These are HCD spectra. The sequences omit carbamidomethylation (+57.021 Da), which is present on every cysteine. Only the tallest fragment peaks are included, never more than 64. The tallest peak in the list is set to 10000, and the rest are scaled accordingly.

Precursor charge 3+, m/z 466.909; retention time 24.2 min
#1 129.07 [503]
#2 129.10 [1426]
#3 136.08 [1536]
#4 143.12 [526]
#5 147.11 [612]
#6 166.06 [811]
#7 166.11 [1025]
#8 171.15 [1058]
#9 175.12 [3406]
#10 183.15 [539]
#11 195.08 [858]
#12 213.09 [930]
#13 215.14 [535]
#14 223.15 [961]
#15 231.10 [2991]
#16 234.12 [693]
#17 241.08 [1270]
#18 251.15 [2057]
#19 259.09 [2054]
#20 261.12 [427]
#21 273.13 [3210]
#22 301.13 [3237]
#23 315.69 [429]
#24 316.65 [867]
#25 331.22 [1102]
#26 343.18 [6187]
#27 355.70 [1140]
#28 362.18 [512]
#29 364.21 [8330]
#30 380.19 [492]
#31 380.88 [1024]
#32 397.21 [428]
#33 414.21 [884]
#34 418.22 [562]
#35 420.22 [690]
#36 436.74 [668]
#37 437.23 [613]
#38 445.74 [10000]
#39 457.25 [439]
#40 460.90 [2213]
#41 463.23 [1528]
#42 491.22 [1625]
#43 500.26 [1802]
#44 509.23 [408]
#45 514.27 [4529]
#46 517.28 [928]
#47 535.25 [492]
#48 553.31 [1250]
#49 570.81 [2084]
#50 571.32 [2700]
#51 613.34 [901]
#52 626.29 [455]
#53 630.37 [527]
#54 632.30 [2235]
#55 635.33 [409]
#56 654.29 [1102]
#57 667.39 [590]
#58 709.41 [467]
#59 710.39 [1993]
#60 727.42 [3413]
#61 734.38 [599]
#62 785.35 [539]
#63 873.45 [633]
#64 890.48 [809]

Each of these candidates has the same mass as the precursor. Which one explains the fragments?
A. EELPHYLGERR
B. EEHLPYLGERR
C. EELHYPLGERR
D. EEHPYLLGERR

Answer: C, EELHYPLGERR. Count of matched b and y ions: 10 for A, 12 for B, 15 for C and 9 for D.

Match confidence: secure
Marked peaks: 136.08 immonium Y, 166.11 y2++, 175.12 y1+, 223.15 int LH-CO, 231.10 a2+, 241.08 b2-H2O+, 251.15 int LH, 259.09 b2+, 261.12 int YP, 273.13 int HY-CO, 301.13 int HY, 315.69 y5++, 331.22 y2+, 343.18 y8+++, 355.70 y6-NH3++, 362.18 int ELH-H2O, 364.21 y6++, 380.19 int ELH, 380.88 y9+++, 397.21 int PLGE, 414.21 int LHY, 436.74 y7-H2O++, 437.23 y7-NH3++, 445.74 y7++, 460.90 p-H2O+++, 491.22 b4-H2O+, 500.26 y4-NH3+, 509.23 b4+, 514.27 y8++, 517.28 y4+, 553.31 int PLGER, 570.81 y9++, 571.32 y9++ iso1, 613.34 y5-NH3+, 630.37 y5+, 635.33 y10++, 654.29 b5-H2O+, 709.41 y6-H2O+, 710.39 y6-NH3+, 727.42 y6+, 873.45 y7-NH3+, 890.48 y7+